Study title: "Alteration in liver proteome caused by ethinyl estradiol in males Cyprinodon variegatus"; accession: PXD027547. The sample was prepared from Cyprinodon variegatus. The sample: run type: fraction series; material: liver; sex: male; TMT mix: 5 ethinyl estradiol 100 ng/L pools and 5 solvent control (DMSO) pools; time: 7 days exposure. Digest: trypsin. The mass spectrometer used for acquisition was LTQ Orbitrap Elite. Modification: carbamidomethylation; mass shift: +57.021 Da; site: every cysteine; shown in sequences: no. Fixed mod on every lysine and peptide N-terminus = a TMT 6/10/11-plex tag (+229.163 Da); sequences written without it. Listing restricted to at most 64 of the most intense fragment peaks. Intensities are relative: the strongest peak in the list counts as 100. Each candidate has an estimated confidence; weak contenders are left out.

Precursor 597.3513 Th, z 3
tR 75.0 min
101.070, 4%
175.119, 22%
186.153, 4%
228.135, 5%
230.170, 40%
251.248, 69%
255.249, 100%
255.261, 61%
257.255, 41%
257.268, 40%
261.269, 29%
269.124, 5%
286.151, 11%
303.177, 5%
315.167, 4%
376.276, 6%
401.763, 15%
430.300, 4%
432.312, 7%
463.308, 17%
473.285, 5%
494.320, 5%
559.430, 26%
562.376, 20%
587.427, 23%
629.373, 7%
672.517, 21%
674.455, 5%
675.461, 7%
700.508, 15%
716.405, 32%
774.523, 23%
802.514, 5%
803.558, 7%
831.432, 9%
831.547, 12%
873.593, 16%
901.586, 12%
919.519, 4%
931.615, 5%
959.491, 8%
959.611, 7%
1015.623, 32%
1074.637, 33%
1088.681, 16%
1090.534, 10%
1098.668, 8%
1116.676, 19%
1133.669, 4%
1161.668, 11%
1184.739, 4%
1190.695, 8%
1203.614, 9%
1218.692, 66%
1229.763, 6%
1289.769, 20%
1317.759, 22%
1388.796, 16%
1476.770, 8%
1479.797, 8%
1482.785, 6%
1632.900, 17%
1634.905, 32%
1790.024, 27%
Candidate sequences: {"KLMQDSGVAVQR": "99%"}
Elemental formula: C71[13C]8H138N20[15N]2O22S
Share of listed intensity explained: 43%
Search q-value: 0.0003
Source protein: Succinate--CoA ligase [GDP-forming] subunit beta, mitochondrial (SUCLG2, A0A3Q2C7K3)
Location: 47-58
Annotation:
101.07	imm. Q
175.12	y1
228.14	GVA internal
230.17	tag ion
286.15	y2-NH3
303.18	y2
315.17	SGVA internal
473.29	y4
559.43	a1
587.43	b1
629.37	y6
672.52	a2
700.51	b2
716.41	y7
803.56	a3
831.43	y8
831.55	b3
931.62	a4
959.49	y9
959.61	b4
1074.64	b5
1090.53	y10
1133.67	a6
1161.67	b6
1190.70	a7
1203.61	y11
1218.69	b7
1289.77	a8
1317.76	b8
1388.80	b9
1790.02	precursor
Likely interfering peptide: KSQVNTIVSK [z=3] - y1 376.28, y2 463.31, y3 562.38, b2 674.46, y4 675.46, b3 802.51, b4 901.59, b5 1015.62, b6 1116.68, b7 1229.76